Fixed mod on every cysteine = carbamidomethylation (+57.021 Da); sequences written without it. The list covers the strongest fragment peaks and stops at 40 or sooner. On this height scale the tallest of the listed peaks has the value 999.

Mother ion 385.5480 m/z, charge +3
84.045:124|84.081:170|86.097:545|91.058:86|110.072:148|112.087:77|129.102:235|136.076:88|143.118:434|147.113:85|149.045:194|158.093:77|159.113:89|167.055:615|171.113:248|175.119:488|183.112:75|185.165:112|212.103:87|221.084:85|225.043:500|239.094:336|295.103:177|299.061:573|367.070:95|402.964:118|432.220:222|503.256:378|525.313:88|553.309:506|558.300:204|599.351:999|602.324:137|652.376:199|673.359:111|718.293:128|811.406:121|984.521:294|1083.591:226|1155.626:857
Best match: AVRPEVAQER
P(correct): 99%
Monoisotopic mass: 1153.6204 Da
Precursor mass error: +1.6 ppm
Share of listed intensity explained: 34%
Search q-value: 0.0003
From protein: AMB antimetabolite synthetase AmbB (ambB, Q9I1H0)
Residues: 23-32
Protein's organism: Pseudomonas aeruginosa
Precursor neutral mass: 1153.622 Da
Order taken from the database: R3-E5, Q8-E9
Fragment assignments: 175.119 y1; 432.220 y3; 503.256 y4; 602.324 y5; 984.521 y8; 1083.591 y9; 171.113 b2; 553.309 b5; 652.376 b6; 158.093 y1-NH3; 143.118 a2; 525.313 a5; 84.045 imm(E-H2O); 112.087 imm(R-NH3)

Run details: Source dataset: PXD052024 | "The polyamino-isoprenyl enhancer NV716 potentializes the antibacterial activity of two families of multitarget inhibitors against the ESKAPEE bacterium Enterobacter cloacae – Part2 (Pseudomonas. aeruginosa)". The specimen is from Pseudomonas aeruginosa BWHPSA046. Sample conditions: strain: PAO1; material: total cell lysate; extract: streptavidin enrichment of desthiobiotin-clicked proteins. The digesting enzyme was trypsin. MS instrument: Q Exactive Plus. Charge deconvolution was applied to those fragments whose charge was readable.